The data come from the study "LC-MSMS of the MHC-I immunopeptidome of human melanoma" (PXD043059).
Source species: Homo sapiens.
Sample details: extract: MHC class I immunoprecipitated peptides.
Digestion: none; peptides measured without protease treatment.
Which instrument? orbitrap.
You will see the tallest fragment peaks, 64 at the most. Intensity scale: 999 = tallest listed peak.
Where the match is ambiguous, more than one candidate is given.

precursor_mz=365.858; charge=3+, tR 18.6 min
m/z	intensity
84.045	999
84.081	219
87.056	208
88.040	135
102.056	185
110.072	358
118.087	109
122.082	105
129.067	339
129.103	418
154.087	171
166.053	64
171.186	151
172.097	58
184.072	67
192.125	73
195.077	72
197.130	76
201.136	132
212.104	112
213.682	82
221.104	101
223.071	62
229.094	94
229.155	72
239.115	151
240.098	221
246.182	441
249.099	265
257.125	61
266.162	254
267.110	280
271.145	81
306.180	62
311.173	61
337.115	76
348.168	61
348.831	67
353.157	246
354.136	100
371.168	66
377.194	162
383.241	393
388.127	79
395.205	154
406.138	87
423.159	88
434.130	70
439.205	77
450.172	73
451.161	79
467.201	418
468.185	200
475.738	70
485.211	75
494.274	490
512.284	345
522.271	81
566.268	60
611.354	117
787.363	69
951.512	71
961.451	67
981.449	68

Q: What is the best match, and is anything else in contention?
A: QQNNVEHKV
Certainty: 0.99

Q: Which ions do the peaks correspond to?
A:
84.05: immonium E-18
494.27: y4-18
246.18: y2
467.20: b4-18
383.24: y3
110.07: immonium H
512.28: y4
267.11: internal-EH
249.10: internal-EH-18
266.16: internal-HK
353.16: b3-18
240.10: b2-17
84.08: immonium K-17
87.06: immonium N
468.19: b4-17
102.06: immonium E
377.19: internal-EHK-18
395.21: internal-EHK
239.12: b2-18
611.35: y5
118.09: y1
229.09: internal-NN
485.21: b4
192.13: y3^2+
229.16: y2-17
475.74: y8-17^2+
961.45: b8-17
371.17: b3
306.18: y5^2+
257.13: b2
566.27: b5-18

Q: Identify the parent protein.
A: Small ribosomal subunit protein eS7 (RPS7, P62081), residues 162 to 170.

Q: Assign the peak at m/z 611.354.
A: m/z 611.354 = y5; the last 5 residues (VEHKV), charge 1+.

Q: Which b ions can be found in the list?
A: b2, b3 and b4.